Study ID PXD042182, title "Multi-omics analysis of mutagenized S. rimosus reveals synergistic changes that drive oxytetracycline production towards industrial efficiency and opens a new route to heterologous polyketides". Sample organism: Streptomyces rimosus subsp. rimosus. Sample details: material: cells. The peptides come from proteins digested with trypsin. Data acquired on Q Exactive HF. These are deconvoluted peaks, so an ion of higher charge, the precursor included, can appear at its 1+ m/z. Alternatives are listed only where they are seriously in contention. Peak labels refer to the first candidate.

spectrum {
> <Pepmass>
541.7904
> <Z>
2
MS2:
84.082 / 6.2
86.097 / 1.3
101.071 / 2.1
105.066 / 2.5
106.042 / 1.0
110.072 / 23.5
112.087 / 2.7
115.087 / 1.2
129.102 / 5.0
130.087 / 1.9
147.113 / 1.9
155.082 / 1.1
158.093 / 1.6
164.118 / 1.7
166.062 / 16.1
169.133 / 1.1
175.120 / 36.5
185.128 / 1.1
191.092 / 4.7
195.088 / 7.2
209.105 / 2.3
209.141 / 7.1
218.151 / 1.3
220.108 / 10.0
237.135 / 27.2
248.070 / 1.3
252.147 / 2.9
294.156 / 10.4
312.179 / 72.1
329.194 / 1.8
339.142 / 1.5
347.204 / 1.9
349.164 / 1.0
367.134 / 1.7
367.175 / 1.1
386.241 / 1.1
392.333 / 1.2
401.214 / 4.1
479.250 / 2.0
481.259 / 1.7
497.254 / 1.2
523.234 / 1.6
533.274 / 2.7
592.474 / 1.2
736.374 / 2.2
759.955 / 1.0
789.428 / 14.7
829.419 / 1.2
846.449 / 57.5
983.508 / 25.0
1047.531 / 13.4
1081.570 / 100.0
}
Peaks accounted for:
- 84.082: Imm-K-NH3
- 110.072: Imm-H
- 112.087: Imm-R-NH3
- 155.082: internal-GP
- 158.093: y1-NH3
- 175.120: y1
- 195.088: internal-HG
- 209.141: a2
- 237.135: b2
- 294.156: b3
- 401.214: y3
- 533.274: prec-NH3 2+
- 789.428: y6
- 829.419: y7-NH3
- 846.449: y7
- 983.508: y8
Candidate: VHGPYKPER
Posterior probability: 99%
Monoisotopic mass: 1081.5669 Da | Matched intensity: 46% | Bonds covered: 5 of 8 | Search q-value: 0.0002 | Protein: Glycogen debranching enzyme (glgX2, A0ABY3YVZ3) | Protein positions: 73-81 | Protein's organism: Streptomyces rimosus | Stretches of unproven order: P4-K6, P7-E8